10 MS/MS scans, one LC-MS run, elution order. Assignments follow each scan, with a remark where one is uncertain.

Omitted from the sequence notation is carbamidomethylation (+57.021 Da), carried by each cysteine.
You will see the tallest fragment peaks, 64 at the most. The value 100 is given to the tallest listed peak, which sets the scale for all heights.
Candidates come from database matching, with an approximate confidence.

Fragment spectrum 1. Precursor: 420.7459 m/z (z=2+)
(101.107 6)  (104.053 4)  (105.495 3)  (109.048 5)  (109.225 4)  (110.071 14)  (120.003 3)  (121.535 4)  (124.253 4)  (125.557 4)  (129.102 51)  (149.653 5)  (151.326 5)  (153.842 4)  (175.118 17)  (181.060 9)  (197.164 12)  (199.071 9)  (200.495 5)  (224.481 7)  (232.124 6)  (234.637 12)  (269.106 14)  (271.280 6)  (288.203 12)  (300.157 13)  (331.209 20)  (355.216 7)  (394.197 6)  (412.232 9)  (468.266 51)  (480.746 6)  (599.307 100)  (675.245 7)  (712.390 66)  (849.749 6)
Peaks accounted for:
  101.107 a1
  104.053 imm. M
  110.071 imm. H
  175.118 y1
  234.637 y4^2
  269.106 int MH
  300.157 y5^2
  331.209 y3
  355.216 b3-H2O
  412.232 precursor-NH3^2
  468.266 y4
  599.307 y5
  712.390 y6
What it could be:
1. KLMHGVR	0.99
PTMs: none
Explained intensity: 65%
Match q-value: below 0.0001
Source protein: Amino acid/peptide transporter (Fjoh_1420, A5FK23)
Protein positions: 552-558

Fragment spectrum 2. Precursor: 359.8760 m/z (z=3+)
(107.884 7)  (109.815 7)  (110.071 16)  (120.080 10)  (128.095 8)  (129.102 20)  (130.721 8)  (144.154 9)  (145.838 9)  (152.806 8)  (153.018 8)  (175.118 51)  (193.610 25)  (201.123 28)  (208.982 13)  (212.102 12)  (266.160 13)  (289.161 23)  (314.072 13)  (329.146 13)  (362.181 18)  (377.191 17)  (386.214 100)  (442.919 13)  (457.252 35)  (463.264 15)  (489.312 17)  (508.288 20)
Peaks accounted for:
  110.071 imm. H
  175.118 y1
  193.610 y3^2
  212.102 int PN
  266.160 b2
  289.161 y2
  377.191 b3-H2O
  386.214 y3
  457.252 y4
  508.288 b4
What it could be:
1. KHEIIAPNR	0.99
PTMs: none
Explained intensity: 58%
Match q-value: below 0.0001
Source protein: Uncharacterized protein (Fjoh_4367, A5FBP1)
Protein positions: 83-91

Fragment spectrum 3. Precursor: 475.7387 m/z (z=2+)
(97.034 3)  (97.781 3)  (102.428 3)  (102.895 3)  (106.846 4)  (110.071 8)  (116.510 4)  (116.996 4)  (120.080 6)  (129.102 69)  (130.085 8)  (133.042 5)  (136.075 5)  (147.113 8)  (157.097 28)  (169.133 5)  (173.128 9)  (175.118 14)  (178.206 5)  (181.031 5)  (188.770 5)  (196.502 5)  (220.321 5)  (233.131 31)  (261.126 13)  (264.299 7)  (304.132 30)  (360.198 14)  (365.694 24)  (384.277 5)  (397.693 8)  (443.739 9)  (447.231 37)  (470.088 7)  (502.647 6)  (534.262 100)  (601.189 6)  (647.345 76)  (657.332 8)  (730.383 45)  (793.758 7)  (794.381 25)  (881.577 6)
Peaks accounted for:
  129.102 a2
  157.097 b2
  175.118 y1
  233.131 int M[+15.9949]L-CO
  261.126 int M[+15.9949]L
  304.132 b3
  360.198 y3
  365.694 y7-CH4SO^2
  397.693 y7^2
  443.739 precursor-CH4SO^2
  447.231 y4
  534.262 y5
  647.345 y6
  730.383 y7-CH4SO
  794.381 y7
What it could be:
1. GVM[+15.9949]LSSGQR	0.99
PTMs: oxidation on M3
Explained intensity: 77%
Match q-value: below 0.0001
Source protein: ABC transporter, transmembrane region (Fjoh_4668, A5FAV1)
Protein positions: 477-485

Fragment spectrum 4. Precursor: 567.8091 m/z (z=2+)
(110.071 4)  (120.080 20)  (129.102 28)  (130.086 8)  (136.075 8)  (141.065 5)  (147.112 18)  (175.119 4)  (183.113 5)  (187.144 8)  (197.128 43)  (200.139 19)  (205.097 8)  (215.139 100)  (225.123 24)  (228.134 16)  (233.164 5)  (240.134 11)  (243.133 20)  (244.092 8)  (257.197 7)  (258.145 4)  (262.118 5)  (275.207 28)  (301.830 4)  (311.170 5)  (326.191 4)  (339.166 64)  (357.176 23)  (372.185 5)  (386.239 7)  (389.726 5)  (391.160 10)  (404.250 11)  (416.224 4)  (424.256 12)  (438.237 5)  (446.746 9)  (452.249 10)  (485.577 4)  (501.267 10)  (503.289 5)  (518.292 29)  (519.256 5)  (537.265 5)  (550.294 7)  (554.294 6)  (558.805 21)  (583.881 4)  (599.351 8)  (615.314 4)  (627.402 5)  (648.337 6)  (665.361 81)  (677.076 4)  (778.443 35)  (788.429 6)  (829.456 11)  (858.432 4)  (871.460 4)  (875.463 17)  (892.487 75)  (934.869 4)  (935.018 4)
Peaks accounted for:
  120.080 imm. F
  129.102 y1-H2O
  130.086 y1-NH3
  147.112 y1
  200.139 int LN-CO
  215.139 a2
  225.123 b2-H2O
  228.134 int LN
  240.134 int EK-H2O
  243.133 b2
  244.092 int NE
  257.197 y2-H2O
  258.145 int EK
  262.118 int FN
  275.207 y2
  339.166 b3-H2O
  357.176 b3
  372.185 int NEK
  386.239 y3-H2O
  389.726 y6^2
  391.160 int FNE
  404.250 y3
  438.237 y7-NH3^2
  446.746 y7^2
  452.249 b4-H2O
  501.267 y4-NH3
  503.289 y8^2
  518.292 y4
  519.256 int FNEK
  558.805 precursor-H2O^2
  648.337 y5-NH3
  665.361 y5
  778.443 y6
  875.463 y7-NH3
  892.487 y7
What it could be:
1. ELNLFNEKK	0.99
PTMs: none
Explained intensity: 79%
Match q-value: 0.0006
Source protein: BatB-like protein (Fjoh_0720, A5FM12)
Protein positions: 336-344

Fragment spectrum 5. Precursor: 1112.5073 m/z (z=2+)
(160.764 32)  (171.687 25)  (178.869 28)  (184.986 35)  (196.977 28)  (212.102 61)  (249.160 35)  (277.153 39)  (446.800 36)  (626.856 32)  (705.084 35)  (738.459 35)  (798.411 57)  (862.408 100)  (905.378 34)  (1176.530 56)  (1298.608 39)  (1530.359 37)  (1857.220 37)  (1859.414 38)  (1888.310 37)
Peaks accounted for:
  249.160 a2
  277.153 b2
  798.411 y8-CH4SO
  862.408 b7
  1176.530 y11
  1298.608 y12-CH4SO
What it could be:
1. IYNPNPYWGEQPAM[+15.9949]SANQK	0.60

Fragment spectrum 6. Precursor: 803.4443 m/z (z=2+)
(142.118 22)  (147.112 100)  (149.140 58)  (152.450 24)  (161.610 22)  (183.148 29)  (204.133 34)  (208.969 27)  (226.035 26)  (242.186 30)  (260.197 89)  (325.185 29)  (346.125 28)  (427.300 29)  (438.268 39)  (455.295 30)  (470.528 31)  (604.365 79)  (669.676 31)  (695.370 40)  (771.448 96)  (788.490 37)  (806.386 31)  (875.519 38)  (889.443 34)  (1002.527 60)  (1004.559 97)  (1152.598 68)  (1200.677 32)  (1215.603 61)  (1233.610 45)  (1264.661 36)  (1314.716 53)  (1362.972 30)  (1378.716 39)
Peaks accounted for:
  147.112 y1
  242.186 y2-H2O
  260.197 y2
  325.185 b3-NH3
  427.300 a4
  438.268 y9^2
  455.295 b4
  604.365 y6
  771.448 precursor-CH4SO^2
  788.490 y8
  875.519 y9
  889.443 b8
  1002.527 b9
  1004.559 y10
  1200.677 y12-CH4SO
  1215.603 b12-H2O
  1233.610 b12
  1314.716 y13-CH4SO
  1378.716 y13
What it could be:
1. KVNLM[+15.9949]ESALSGSILK	0.99
PTMs: oxidation on M5
Explained intensity: 65%
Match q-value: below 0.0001
Source protein: Cytochrome c assembly protein (Fjoh_2951, A5FFP0)
Protein positions: 664-678

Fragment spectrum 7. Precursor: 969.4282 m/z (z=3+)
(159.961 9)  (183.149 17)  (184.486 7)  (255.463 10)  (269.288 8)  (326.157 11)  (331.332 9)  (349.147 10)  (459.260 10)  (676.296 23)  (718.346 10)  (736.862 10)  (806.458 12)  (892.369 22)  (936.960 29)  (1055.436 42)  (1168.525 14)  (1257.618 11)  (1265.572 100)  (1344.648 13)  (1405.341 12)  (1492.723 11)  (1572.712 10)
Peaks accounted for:
  676.296 y6
  892.369 y8
  1055.436 y9
  1168.525 y10
  1265.572 y11
  1492.723 y13
What it could be:
1. SDGFHYDKEATYNIPIYTDNEGNSR	0.90
PTMs: none
Explained intensity: 52%
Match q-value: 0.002
Source protein: histidine kinase (Fjoh_3461, A5FE88)
Protein positions: 226-250

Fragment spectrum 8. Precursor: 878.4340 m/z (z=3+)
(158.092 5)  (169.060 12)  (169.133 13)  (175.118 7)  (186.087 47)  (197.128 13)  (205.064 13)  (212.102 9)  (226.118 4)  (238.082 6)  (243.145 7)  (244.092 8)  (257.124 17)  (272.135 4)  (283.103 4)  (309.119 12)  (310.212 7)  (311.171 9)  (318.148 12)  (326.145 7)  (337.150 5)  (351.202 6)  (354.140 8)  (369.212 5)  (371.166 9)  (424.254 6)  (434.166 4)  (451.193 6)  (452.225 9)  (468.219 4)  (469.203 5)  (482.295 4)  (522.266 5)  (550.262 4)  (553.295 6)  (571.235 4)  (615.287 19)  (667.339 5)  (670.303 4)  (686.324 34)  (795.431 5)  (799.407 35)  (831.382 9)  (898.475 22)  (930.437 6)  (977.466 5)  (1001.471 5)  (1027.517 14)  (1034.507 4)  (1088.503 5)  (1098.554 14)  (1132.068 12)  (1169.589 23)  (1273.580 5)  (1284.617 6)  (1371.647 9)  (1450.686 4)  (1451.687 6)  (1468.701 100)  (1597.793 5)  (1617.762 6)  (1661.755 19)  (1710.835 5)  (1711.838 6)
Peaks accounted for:
  158.092 a2
  169.060 b2-NH3
  169.133 int PV-CO
  175.118 y1
  186.087 b2
  197.128 int PV
  212.102 int NP
  243.145 int NK
  244.092 int NE
  257.124 b3
  272.135 y2-NH3
  310.212 int PVI
  311.171 int NPV
  354.140 b4-NH3
  371.166 b4
  424.254 int NPVI
  451.193 b5-NH3
  452.225 y3
  468.219 b5
  550.262 b6-NH3
  553.295 int PVINE
  571.235 int PSDAAE
  615.287 y4
  667.339 int PVINEN
  686.324 y5
  799.407 y6
  898.475 y7
  977.466 y17^2
  1027.517 y8
  1098.554 y9
  1132.068 y20^2
  1169.589 y10
  1284.617 y11
  1371.647 y12
  1450.686 y13-H2O
  1451.687 y13-NH3
  1468.701 y13
  1710.835 y15
  1711.838 y15+i
What it could be:
1. ANANPVINENKPSDAAEVLAYYNR	0.99
PTMs: none
Explained intensity: 76%
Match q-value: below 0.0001
Source protein: DUF2723 domain-containing protein (Fjoh_1626, A5FJG8)
Protein positions: 314-337

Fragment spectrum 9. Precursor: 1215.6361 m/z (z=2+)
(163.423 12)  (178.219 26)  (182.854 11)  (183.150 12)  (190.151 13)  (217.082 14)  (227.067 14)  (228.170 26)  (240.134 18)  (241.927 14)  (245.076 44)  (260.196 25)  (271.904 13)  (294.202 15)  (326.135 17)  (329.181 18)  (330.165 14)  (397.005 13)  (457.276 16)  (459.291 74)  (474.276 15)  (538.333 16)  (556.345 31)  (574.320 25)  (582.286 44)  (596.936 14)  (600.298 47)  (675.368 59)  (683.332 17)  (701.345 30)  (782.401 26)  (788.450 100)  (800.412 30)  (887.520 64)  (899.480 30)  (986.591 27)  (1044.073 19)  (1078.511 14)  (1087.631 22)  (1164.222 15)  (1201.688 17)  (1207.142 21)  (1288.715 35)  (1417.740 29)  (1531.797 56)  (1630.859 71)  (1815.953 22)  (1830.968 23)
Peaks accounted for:
  217.082 a2
  227.067 b2-H2O
  228.170 int VK
  245.076 b2
  260.196 y2
  326.135 b3-H2O
  329.181 int QTV
  330.165 int LTD
  457.276 int VKQT
  459.291 y4
  574.320 y5
  582.286 b5-H2O
  600.298 b5
  675.368 y6
  683.332 b6-H2O
  701.345 b6
  782.401 b7-H2O
  788.450 y7
  800.412 b7
  887.520 y8
  899.480 b8
  986.591 y9
  1044.073 y19^2
  1087.631 y10
  1201.688 y11
  1288.715 y12
  1417.740 y13
  1531.797 y14
  1630.859 y15
  1830.968 y17
What it could be:
1. EDVKQTVVNESNTVVLTDAQLK	0.99
PTMs: none
Explained intensity: 78%
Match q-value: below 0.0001
Source protein: Efflux transporter, RND family, MFP subunit (Fjoh_4463, A5FBF0)
Protein positions: 37-58

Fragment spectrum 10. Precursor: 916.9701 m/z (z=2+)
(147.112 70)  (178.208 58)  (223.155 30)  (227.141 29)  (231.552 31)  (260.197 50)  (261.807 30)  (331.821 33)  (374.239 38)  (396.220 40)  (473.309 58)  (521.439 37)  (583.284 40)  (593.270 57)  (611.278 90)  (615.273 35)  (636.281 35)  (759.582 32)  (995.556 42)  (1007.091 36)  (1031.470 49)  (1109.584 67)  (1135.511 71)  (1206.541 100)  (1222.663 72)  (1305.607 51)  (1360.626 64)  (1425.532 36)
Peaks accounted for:
  147.112 y1
  260.197 y2
  374.239 y3
  473.309 y4
  583.284 a6
  593.270 b6-H2O
  611.278 b6
  615.273 b12-H2O^2
  1109.584 y10
  1222.663 y11
  1360.626 b13
What it could be:
1. SGSELHIDGYTSIVNLK	0.90
PTMs: none
Explained intensity: 46%
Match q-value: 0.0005
Source protein: Candidate murein polymerase Glycosyltransferase family 51 (Fjoh_0829, A5FLR4)
Protein positions: 261-277

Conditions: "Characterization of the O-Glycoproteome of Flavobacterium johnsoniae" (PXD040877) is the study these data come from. Species: Flavobacterium johnsoniae UW101. Conditions of this sample: strain: UW101; extract: SDS-PAGE gel bands, trypsin digest. Proteolysis: trypsin. The data come from Orbitrap Fusion Lumos.